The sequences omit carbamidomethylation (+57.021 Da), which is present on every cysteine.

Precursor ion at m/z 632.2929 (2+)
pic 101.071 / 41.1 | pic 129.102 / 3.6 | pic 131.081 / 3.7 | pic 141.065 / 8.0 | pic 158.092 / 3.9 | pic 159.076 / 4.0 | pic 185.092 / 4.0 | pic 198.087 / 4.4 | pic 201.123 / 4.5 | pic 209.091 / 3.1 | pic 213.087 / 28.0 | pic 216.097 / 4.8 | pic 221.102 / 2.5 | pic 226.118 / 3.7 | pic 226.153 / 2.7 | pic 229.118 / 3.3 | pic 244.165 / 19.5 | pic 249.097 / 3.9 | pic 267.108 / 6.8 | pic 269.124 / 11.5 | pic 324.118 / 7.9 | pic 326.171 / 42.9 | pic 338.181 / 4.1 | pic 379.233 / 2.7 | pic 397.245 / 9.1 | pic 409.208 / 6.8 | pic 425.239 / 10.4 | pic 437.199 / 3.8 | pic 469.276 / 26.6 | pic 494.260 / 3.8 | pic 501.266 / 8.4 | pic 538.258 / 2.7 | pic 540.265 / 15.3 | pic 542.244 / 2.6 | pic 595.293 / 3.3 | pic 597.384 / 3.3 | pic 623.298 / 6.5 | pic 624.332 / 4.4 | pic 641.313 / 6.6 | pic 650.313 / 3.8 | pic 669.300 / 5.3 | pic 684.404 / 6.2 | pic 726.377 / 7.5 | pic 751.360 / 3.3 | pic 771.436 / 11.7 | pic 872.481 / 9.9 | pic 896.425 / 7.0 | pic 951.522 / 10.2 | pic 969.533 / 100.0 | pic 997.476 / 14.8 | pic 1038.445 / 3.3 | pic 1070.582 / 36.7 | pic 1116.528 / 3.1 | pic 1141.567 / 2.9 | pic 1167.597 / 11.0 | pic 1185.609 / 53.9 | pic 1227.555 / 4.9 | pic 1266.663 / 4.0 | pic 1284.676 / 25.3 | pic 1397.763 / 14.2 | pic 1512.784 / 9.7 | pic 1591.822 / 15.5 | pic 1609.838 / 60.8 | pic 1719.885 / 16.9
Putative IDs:
#1 EHTNLMAEYR	fairly high
PTMs: none; Molecular formula: C53H82N16O18S; Explained intensity: 7%; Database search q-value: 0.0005
Assigned peaks:
mz,ion
158.092,y1-NH3
249.097,b2-H2O
267.108,b2
338.181,y2
538.258,y4
669.300,y5
896.425,y7
997.476,y8
1116.528,y9-H2O

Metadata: Protease for the digest: trypsin. Note that the instrument was Orbitrap Fusion Lumos.